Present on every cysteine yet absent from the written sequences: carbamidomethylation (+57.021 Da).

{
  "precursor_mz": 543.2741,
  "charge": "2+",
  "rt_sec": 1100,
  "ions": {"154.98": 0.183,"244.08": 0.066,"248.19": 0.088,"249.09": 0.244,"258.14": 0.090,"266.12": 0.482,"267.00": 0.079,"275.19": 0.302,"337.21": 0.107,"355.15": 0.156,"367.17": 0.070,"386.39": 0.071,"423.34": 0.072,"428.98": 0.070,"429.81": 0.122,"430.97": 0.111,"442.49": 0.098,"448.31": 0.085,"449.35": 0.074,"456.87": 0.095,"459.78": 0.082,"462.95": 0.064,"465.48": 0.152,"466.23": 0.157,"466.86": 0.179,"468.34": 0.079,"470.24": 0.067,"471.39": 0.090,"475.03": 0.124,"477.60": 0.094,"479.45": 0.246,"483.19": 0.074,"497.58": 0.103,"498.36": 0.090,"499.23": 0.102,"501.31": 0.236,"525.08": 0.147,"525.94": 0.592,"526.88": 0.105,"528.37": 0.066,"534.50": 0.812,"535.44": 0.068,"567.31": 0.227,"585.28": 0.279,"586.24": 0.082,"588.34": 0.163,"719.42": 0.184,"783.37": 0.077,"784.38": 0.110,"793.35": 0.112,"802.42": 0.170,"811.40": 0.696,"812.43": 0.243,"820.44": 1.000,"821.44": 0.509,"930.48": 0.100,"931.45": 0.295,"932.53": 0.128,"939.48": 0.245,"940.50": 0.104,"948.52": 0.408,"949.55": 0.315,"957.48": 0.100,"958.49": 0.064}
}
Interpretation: HQTMSPEKK
Reliability: 0.99
Chemical formula: C45H76N14O15S | Intensity explained: 65% | Cleavages seen: 7 of 8 | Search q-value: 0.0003 | Measured neutral mass: 1084.534 Da | Order not fixed by the main ion series: P6-E7
Peak assignments: 275.19 (y2+) | 501.31 (y4+) | 588.34 (y5+) | 719.42 (y6+) | 820.44 (y7+) | 948.52 (y8+) | 475.03 (y8++) | 266.12 (b2+) | 367.17 (b3+) | 585.28 (b5+) | 811.40 (b7+) | 939.48 (b8+) | 386.39 (y3-H2O+) | 483.19 (y4-H2O+) | 802.42 (y7-H2O+) | 930.48 (y8-H2O+) | 931.45 (y8-NH3+) | 248.19 (b2-H2O+) | 249.09 (b2-NH3+) | 567.31 (b5-H2O+) | 793.35 (b7-H2O+) | 783.37 (a7+) | 534.50 (p-H2O++) | 586.24 (b5+ 13C) | 812.43 (b7+ 13C) | 821.44 (y7+ 13C) | 932.53 (y8-NH3+ 13C) | 940.50 (b8+ 13C) | 949.55 (y8+ 13C)

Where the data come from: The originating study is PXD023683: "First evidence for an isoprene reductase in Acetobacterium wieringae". Conditions of this sample: organism: enrichment culture (Acetobacterium wieringae and Comamonas sp.); material: cells; medium: H2/bicarbonate minimal medium; treatment: isoprene; time: 10 days. Proteins were subjected to digestion with trypsin. Instrument: Orbitrap Fusion Lumos, HCD. Fragment tolerance: 0.5 m/z.